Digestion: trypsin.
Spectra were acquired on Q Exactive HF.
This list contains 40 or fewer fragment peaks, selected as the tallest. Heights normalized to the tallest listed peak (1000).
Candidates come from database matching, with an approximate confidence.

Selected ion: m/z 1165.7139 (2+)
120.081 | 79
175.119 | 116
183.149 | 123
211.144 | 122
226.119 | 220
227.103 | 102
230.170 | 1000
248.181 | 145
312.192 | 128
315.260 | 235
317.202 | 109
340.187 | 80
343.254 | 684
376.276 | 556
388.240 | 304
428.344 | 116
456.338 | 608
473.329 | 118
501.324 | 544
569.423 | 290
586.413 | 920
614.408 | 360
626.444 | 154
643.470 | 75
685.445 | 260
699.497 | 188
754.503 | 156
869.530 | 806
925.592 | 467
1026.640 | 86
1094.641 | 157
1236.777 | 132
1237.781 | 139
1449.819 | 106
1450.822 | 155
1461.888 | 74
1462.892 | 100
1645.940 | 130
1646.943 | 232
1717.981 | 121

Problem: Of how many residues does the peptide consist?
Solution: 17 residues long.

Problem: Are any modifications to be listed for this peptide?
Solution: Yes. Modification list: a TMT 6/10/11-plex tag on the N-terminus and a TMT 6/10/11-plex tag on K17.

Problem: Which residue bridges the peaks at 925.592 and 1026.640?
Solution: Observed difference: 101.048. Matching residue: threonine (T). Residue mass: 101.048.

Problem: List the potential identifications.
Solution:
* [TMT6plex]-LILGQDPQPLTPELPLK[TMT6plex]: 99%

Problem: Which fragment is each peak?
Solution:
183.149 internal PL-CO
211.144 internal PL
226.119 internal PQ
227.103 internal PE
230.170 tag ion
312.192 internal PLT
315.260 a1
340.187 internal PEL
343.254 b1
376.276 y1
428.344 a2
456.338 b2
569.423 b3
586.413 y3
626.444 b4
699.497 y4
754.503 b5
869.530 b6
925.592 y6
1026.640 y7
1094.641 b8
1236.777 y9
1237.781 y9 13C
1461.888 y11
1462.892 y11 13C
Another precursor seems to contribute: [TMT6plex]-SALIAPVPISPNAIQQIVNR, 2+, precursor 1165.69. Ions: y1 175.119, b2 388.240, b3 501.324, b4 614.408, b5 685.445, y13 1449.819, y15 1645.940